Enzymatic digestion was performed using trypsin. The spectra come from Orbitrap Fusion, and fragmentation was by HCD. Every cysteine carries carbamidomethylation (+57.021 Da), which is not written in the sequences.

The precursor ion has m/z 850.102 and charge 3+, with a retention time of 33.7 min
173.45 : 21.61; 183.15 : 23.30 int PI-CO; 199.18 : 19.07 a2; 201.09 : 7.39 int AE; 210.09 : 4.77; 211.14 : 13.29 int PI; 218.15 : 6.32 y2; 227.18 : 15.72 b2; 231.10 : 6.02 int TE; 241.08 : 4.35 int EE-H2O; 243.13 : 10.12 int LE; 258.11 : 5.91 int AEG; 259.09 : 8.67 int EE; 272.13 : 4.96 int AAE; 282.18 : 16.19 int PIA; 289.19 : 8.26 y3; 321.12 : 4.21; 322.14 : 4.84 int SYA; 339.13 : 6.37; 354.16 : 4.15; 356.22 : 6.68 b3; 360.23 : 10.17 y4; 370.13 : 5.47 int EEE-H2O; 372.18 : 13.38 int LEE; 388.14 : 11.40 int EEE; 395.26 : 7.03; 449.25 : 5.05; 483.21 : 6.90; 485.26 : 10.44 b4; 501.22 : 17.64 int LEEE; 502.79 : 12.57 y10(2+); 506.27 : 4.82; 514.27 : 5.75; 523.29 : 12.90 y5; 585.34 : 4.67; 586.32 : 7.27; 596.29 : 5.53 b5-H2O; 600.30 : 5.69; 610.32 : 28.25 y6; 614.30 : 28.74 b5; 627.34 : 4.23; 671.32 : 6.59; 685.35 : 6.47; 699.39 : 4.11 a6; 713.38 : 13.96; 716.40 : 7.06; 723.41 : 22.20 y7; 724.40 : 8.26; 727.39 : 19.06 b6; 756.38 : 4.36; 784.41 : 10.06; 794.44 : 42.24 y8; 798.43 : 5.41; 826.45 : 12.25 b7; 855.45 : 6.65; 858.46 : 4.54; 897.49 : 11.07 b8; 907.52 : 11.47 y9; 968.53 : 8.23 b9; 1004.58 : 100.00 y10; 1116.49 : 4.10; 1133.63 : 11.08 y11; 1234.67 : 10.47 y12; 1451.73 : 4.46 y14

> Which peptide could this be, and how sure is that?
ILEEEIVAAEGCTEPIALSYAAAK
Chance of being right: 99%

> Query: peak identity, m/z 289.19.
The signal at m/z 289.19 corresponds to y3, namely the last 3 residues (AAK), charge 1+.

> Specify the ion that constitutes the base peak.
The ion at m/z 1004.58 is y10, corresponding to the last 10 residues (PIALSYAAAK), charge 1+.

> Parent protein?
UPF0597 protein FN1147 (FN1147, Q8REF9), residues 11 to 34.